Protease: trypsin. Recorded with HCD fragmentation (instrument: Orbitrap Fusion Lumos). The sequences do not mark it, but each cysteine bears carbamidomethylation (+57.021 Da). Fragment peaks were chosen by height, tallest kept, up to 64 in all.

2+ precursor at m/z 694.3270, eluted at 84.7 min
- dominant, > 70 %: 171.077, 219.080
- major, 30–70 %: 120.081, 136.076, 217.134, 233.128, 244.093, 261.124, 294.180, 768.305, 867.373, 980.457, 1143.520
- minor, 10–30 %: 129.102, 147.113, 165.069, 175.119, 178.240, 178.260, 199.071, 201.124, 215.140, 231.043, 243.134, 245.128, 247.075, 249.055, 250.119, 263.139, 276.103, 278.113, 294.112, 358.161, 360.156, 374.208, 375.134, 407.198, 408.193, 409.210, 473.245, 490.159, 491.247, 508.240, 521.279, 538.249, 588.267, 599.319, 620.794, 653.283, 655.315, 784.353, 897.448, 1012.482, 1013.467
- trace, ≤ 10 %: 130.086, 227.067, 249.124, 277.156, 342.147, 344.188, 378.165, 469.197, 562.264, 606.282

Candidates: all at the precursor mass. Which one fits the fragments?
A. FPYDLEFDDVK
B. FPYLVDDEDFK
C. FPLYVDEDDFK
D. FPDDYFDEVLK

Choice B (FPYLVDDEDFK).

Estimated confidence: very strong
Interpreted peaks:
| m/z | ion |
|---|---|
| 120.081 | imm. F |
| 129.102 | y1-18 |
| 130.086 | y1-17 |
| 136.076 | imm. Y |
| 147.113 | y1 |
| 217.134 | a2 |
| 245.128 | b2 |
| 277.156 | y2-17 |
| 294.180 | y2 |
| 374.208 | internal-PYL |
| 408.193 | b3 |
| 409.210 | y3 |
| 491.247 | internal-YLVD |
| 521.279 | b4 |
| 538.249 | y4 |
| 620.794 | y10^2 |
| 653.283 | y5 |
| 768.305 | y6 |
| 867.373 | y7 |
| 980.457 | y8 |
| 1143.520 | y9 |